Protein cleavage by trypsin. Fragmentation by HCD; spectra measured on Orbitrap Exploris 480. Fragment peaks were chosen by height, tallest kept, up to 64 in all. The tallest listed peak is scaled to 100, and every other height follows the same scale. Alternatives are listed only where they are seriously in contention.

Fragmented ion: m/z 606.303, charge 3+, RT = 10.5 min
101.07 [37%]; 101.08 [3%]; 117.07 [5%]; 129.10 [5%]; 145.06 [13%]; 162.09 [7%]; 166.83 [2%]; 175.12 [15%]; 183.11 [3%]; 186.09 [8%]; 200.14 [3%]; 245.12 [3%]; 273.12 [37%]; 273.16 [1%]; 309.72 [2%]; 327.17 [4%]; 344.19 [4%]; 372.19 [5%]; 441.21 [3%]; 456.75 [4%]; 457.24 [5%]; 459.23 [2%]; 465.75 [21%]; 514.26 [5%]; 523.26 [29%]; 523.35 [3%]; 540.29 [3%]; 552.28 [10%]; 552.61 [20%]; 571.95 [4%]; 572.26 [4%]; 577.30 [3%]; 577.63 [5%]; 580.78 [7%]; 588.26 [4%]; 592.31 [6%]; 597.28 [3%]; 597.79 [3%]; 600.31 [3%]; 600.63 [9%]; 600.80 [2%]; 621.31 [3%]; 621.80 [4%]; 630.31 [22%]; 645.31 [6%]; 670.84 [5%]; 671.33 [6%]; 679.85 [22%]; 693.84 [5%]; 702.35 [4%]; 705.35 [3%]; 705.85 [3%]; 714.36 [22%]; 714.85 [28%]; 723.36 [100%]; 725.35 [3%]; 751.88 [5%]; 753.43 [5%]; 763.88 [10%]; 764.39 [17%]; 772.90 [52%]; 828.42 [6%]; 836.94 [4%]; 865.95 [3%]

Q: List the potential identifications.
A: SGQVSVVDDQGRERER [secure, 99%]

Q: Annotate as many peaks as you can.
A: 101.07 [imm(Q)], 117.07 [a2+], 145.06 [b2+], 175.12 [y1+], 186.09 [int. GQ], 245.12 [a3+], 273.12 [b3+], 344.19 [a4+], 372.19 [b4+], 441.21 [b5-H2O+], 456.75 [y7-H2O++], 457.24 [y7-NH3++], 459.23 [b5+], 465.75 [y7++], 514.26 [y8-H2O++], 523.26 [y8++], 572.26 [y9-NH3++], 577.30 [y15+++], 577.63 [y15+++ isotope], 580.78 [y9++], 600.63 [prec-NH3+++], 621.31 [y10-H2O++], 621.80 [y10-NH3++], 630.31 [y10++], 670.84 [y11-H2O++], 671.33 [y11-NH3++], 679.85 [y11++], 714.36 [y12-H2O++], 714.85 [y12-NH3++], 723.36 [y12++], 772.90 [y13++], 828.42 [y14-NH3++]